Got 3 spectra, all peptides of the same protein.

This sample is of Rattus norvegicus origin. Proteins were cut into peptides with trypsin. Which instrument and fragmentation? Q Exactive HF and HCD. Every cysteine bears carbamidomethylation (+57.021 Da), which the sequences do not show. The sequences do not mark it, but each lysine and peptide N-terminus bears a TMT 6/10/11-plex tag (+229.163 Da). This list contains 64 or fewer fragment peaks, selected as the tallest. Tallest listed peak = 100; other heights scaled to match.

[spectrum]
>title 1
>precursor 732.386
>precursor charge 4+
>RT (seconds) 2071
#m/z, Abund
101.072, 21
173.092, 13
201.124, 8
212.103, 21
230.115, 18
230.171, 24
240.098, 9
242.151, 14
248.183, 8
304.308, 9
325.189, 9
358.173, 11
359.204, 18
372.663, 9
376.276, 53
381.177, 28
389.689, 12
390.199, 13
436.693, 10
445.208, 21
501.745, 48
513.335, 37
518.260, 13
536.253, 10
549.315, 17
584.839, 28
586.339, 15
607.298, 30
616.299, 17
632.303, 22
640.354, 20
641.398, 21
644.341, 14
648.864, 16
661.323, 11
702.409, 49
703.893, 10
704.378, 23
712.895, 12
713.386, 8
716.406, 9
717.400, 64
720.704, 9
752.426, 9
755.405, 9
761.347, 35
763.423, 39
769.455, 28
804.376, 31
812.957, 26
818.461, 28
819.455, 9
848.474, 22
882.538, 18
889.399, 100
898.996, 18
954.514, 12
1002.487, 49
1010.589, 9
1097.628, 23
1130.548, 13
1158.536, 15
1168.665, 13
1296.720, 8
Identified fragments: 376.276 -> y1 +K, 513.335 -> y2 +H, 641.398 -> y3 +Q, 769.455 -> y4 +Q, 882.538 -> y5 +I, 1010.589 -> y6 +Q, 1097.628 -> y7 +S, 549.315 -> y7^2, 1168.665 -> y8 +A, 584.839 -> y8^2, 1296.720 -> y9 +Q, 648.864 -> y9^2, 712.895 -> y10^2 +Q, 763.423 -> y11^2 +T, 812.957 -> y12^2 +V, 848.474 -> y13^2 +A, 898.996 -> y14^2 +T, 390.199 -> b1 +C, 518.260 -> b2 +Q, 632.303 -> b3 +N, 761.347 -> b4 +E, 889.399 -> b5 +Q, 1002.487 -> b6 +L, 1130.548 -> b7 +Q, 752.426 -> y4-NH3, 640.354 -> y9-NH3^2, 703.893 -> y10-H2O^2, 704.378 -> y10-NH3^2, 954.514 -> y15-NH3^2, 173.092 -> internal TA, 201.124 -> internal VT, 212.103 -> internal QT-H2O, 230.115 -> internal QT, 242.151 -> internal QL, 358.173 -> internal TQQ, 101.072 -> immonium Q, 230.171 -> tag ion
Assignment: CQNEQLQTAVTQQASQIQQHK (firm)

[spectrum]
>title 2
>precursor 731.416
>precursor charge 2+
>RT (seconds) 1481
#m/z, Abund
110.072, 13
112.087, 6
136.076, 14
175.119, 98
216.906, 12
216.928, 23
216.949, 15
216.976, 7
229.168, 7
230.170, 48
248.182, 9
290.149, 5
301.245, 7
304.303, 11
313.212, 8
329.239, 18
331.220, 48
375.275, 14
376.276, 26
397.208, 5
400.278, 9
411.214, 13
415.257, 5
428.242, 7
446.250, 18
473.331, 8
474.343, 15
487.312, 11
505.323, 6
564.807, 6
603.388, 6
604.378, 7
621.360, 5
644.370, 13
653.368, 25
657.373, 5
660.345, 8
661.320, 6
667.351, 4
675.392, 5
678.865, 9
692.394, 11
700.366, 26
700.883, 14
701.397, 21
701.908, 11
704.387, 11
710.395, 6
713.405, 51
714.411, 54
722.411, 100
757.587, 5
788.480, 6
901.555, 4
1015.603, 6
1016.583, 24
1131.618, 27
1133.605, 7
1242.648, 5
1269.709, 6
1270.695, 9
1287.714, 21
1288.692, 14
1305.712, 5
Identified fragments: 175.119 -> y1 +R, 331.220 -> y2 +R, 446.250 -> y3 +D, 1133.605 -> y10, 329.239 -> b1 +V, 400.278 -> b2 +A, 487.312 -> b3 +S, 675.392 -> b5 +ST, 788.480 -> b6 +L, 901.555 -> b7 +L, 1016.583 -> b8 +D, 1131.618 -> b9 +D, 1287.714 -> b10 +R, 644.370 -> b10^2, 313.212 -> y2-H2O, 428.242 -> y3-H2O, 657.373 -> b5-H2O, 1269.709 -> b10-H2O, 1270.695 -> b10-NH3, 301.245 -> a1, 722.411 -> precursor-H2O^2, 415.257 -> internal STLL, 112.087 -> immonium R-NH3, 230.170 -> tag ion
Assignment: VASSTLLDDRR (firm)

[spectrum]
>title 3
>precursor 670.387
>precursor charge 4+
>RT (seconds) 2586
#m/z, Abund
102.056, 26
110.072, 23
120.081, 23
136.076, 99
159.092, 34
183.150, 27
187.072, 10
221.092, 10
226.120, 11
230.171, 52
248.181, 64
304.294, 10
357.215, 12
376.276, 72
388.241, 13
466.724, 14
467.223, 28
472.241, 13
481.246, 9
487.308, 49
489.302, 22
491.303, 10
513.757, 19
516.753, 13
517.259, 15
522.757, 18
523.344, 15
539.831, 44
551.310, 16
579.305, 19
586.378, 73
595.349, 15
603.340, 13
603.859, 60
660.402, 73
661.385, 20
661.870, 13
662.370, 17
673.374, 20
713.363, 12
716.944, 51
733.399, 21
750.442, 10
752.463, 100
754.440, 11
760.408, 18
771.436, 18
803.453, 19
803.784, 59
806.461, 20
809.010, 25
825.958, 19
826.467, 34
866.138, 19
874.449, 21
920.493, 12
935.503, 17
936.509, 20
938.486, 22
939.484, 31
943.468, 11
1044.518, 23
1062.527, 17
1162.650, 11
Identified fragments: 376.276 -> y1 +K, 491.303 -> y2 +D, 489.302 -> y4^2 +EK, 539.831 -> y5^2 +T, 603.859 -> y6^2 +Q, 660.402 -> y7^2 +L, 716.944 -> y8^2 +I, 752.463 -> y9^2 +A, 809.010 -> y10^2 +I, 673.374 -> b4, 760.408 -> b5 +S, 874.449 -> b6 +N, 1062.527 -> b8 +ST, 595.349 -> y6-NH3^2, 943.468 -> b7-H2O, 1044.518 -> b8-H2O, 472.241 -> internal LQTE, 102.056 -> immonium E, 230.171 -> tag ion
Assignment: QLDSSNSTIAILQTEKDK (firm)

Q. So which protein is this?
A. General vesicular transport factor p115 (Uso1, P41542).

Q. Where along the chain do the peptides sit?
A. VASSTLLDDRR (30-40), CQNEQLQTAVTQQASQIQQHK (678-698), QLDSSNSTIAILQTEKDK (877-894).

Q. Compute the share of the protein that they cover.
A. The peptides include 50 of the 959 residues of the protein (5%).